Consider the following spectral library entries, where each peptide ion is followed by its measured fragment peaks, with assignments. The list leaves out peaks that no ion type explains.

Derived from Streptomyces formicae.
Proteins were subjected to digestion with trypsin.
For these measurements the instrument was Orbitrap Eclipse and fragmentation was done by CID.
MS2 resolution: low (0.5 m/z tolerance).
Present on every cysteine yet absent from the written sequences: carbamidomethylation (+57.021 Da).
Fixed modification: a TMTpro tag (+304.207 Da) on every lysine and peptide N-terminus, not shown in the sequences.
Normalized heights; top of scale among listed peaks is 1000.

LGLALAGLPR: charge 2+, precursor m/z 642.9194
```text
mz[418.22]=670 "b1+"
mz[588.39]=320 "b3+"
mz[631.53]=152 "a4+"
mz[633.84]=553 "p-H2O++"
mz[659.32]=275 "b4+"
mz[772.47]=162 "b5+"
mz[810.50]=170 "y8+"
mz[843.46]=178 "b6+"
mz[867.66]=1000 "y9+"
mz[900.63]=447 "b7+"
mz[1013.66]=602 "b8+"
mz[1014.55]=183 "b8+ iso1"
```
Confidence: 0.99

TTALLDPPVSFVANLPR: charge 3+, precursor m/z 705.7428
```text
mz[272.09]=97 "y2+"
mz[385.25]=35 "y3+"
mz[499.27]=62 "y4+"
mz[508.87]=118 "b7++"
mz[570.39]=81 "y5+"
mz[571.31]=30 "y5+ iso1"
mz[578.28]=42 "b3+"
mz[598.85]=1000 "y11++"
mz[650.38]=107 "b10++"
mz[656.24]=192 "y12++"
mz[669.42]=58 "y6+"
mz[691.43]=138 "b4+"
mz[804.50]=140 "b5+"
mz[805.58]=37 "b5+ iso1"
mz[808.96]=71 "b13++"
mz[816.42]=67 "y7+"
mz[817.35]=26 "y7+ iso1"
mz[903.51]=88 "y8+"
mz[919.56]=667 "b6+"
mz[920.58]=180 "b6+ iso1"
mz[922.47]=307 "b15++"
mz[1099.62]=64 "y10+"
mz[1100.56]=25 "y10+ iso1"
mz[1196.63]=100 "y11+"
mz[1197.61]=46 "y11+ iso1"
```
Confidence: 0.99

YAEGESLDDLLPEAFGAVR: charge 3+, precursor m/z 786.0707
```text
mz[402.21]=43 "y4+"
mz[423.71]=92 "y8++"
mz[468.33]=26 "b1+"
mz[539.32]=39 "b2+"
mz[549.29]=58 "y5+"
mz[550.41]=24 "y5+ iso1"
mz[620.28]=34 "y6+"
mz[642.75]=142 "b9++"
mz[668.43]=30 "b3+"
mz[690.32]=21 "b10-H2O++"
mz[699.28]=462 "b10++"
mz[749.43]=23 "y7+"
mz[751.81]=81 "y14++"
mz[756.37]=801 "b11++"
mz[846.48]=1000 "y8+"
mz[847.47]=690 "y8+ iso1"
mz[854.41]=81 "b5+"
mz[855.42]=35 "b5+ iso1"
mz[959.52]=130 "y9+"
mz[960.51]=96 "y9+ iso1"
mz[1041.90]=22 "b17++"
mz[1091.54]=31 "b18++"
mz[1284.55]=63 "b9+"
mz[1285.54]=46 "b9+ iso1"
mz[1397.66]=39 "b10+"
mz[1398.65]=32 "b10+ iso1"
mz[1510.75]=87 "b11+"
```
Confidence: 0.99

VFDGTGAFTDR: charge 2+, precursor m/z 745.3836
```text
mz[305.28]=38 "y5++"
mz[376.24]=71 "a1+"
mz[404.26]=192 "b1+"
mz[551.26]=76 "b2+"
mz[666.35]=843 "y6+ or b3+"
mz[723.49]=163 "b4+"
mz[724.40]=91 "b4+ iso1"
mz[736.45]=309 "p-H2O++"
mz[824.40]=1000 "y8+"
mz[825.34]=124 "y8+ iso1"
mz[881.54]=29 "b6+"
mz[922.38]=34 "y9-NH3+"
mz[939.37]=70 "y9+"
mz[952.49]=109 "b7+"
mz[1086.45]=438 "y10+"
mz[1087.52]=57 "y10+ iso1"
mz[1099.53]=89 "b8+"
mz[1315.62]=395 "b10+"
mz[1316.66]=106 "b10+ iso1"
```
Confidence: 0.99

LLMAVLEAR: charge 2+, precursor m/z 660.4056
```text
mz[246.18]=392 "y2+"
mz[390.23]=118 "a1+"
mz[418.29]=419 "b1+"
mz[531.40]=373 "b2+"
mz[587.36]=203 "y5+"
mz[733.47]=288 "b4+"
mz[789.46]=246 "y7+"
mz[832.55]=361 "b5+"
mz[902.51]=523 "y8+"
mz[903.48]=131 "y8+ iso1"
mz[945.60]=253 "b6+"
mz[946.56]=110 "b6+ iso1"
mz[1074.66]=1000 "b7+"
mz[1075.62]=109 "b7+ iso1"
mz[1145.69]=100 "b8+"
```
Confidence: 0.98